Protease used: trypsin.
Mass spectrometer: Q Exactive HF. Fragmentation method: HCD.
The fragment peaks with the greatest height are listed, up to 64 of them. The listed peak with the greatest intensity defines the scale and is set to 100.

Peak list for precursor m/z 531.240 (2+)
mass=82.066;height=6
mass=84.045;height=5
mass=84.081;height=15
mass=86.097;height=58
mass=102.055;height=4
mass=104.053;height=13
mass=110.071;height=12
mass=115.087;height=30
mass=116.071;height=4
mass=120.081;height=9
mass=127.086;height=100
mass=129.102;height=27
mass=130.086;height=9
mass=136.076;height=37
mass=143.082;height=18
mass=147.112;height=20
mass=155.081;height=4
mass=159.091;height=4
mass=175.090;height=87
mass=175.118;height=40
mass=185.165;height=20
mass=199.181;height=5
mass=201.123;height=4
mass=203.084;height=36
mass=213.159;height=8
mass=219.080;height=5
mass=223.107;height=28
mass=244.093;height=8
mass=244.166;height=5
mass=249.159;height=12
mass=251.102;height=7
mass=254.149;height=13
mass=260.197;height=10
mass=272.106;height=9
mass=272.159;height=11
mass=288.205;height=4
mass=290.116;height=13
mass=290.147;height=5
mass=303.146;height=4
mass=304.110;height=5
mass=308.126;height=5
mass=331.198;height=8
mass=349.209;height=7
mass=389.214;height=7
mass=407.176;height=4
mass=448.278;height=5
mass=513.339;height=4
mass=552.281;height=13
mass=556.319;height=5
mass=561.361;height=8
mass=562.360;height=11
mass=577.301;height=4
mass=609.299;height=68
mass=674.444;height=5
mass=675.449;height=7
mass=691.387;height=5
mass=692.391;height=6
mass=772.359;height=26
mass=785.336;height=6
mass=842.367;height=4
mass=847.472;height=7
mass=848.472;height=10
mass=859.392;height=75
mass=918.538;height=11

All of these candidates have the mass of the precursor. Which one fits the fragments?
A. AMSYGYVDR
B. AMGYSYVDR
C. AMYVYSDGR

AMSYGYVDR, choice A.

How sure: 99%
Peak annotations:
- M immonium, 104.05
- Y immonium, 136.08
- a2, 175.09
- y1, 175.12
- b2, 203.08
- internal MS, 219.08
- internal SY-CO, 223.11
- internal SY, 251.10
- b3-H2O, 272.11
- b3, 290.12
- y2, 290.15
- internal SYG, 308.13
- y3, 389.21
- y4, 552.28
- y5, 609.30
- y6, 772.36
- y7-NH3, 842.37
- y7, 859.39